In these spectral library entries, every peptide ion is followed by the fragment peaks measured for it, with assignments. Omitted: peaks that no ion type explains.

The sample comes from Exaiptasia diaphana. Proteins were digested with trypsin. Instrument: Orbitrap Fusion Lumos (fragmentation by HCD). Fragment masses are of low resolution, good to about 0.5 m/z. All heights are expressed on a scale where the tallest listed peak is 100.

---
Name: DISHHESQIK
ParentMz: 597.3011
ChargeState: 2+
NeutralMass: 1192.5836
peaks:
  147.0: 55  # y1
  201.1: 55  # a2
  425.2: 32  # a4
  439.6: 42  # y7++
  453.1: 47  # b4
  483.1: 86  # y8++
  539.8: 54  # y9++
  588.4: 100  # p-H2O++
  741.3: 69  # y6
  742.3: 41  # y6 M+1
  934.2: 41  # b8
Posterior probability: 99%